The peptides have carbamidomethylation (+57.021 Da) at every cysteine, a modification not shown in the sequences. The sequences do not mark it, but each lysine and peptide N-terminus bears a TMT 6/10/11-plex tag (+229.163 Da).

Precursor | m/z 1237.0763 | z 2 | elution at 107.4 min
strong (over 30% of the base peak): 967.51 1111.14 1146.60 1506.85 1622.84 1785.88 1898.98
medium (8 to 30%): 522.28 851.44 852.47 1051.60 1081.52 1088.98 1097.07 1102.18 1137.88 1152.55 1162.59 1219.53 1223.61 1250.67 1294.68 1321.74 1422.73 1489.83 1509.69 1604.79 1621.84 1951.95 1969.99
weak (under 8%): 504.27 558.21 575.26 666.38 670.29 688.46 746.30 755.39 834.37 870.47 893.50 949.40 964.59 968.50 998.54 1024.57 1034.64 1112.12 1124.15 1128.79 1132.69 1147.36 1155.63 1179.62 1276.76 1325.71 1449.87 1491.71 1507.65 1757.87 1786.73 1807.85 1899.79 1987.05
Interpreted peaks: 575.26 (y5), 688.46 (y6), 851.44 (y7), 964.59 (y8), 1051.60 (y9), 1179.62 (y10), 1250.67 (y11), 1321.74 (y12), 1449.87 (y14), 1506.85 (y15), 1621.84 (y16), 1807.85 (y18), 1951.95 (y20), 522.28 (b2), 666.38 (b4), 852.47 (b6), 967.51 (b7), 1024.57 (b8), 1081.52 (b9), 1152.55 (b10), 1223.61 (b11), 1294.68 (b12), 1422.73 (b13), 1509.69 (b14), 1622.84 (b15), 1785.88 (b16), 1898.98 (b17), 1969.99 (b18), 1111.14 (b20++), 1146.60 (b21++), 558.21 (y5-NH3), 1034.64 (y9-NH3), 1162.59 (y10-NH3), 1489.83 (y15-NH3), 949.40 (b7-H2O), 1276.76 (b12-H2O), 1491.71 (b14-H2O), 1102.18 (b20-H2O++), 1757.87 (a16), 1604.79 (b15-H2O or y16-NH3), 968.50 (b7 isotope), 1507.65 (y15 isotope), 1786.73 (b16 isotope), 1899.79 (b17 isotope)
Top candidate: YEGSGEDGGAAAQSLYIANHAY
P(correct): 0.99
Molecular formula: C105[13C]4H158N27[15N]O38; Precursor mass error: -0.6 ppm; Matched intensity: 83%; Backbone bonds with an ion: 17 of 21; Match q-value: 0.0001; Protein: Fructose-bisphosphate aldolase C (ALDOC, P09972); Species: Homo sapiens

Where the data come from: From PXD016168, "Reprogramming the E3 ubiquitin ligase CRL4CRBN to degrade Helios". The sample originates from Homo sapiens. Sample conditions: run type: fraction series; strain: Jurkat; material: cells; health: T-cell acute lymphoblastic leukemia cell line; time: 4 hours; tmt channels: vehicle (DMSO) x3, ALV1 1 µM, ALV2 1 µM; fraction: 12. The protease used was trypsin. Run on Orbitrap Fusion Lumos, fragmented with CID. Fragment m/z values are accurate only to about 0.5.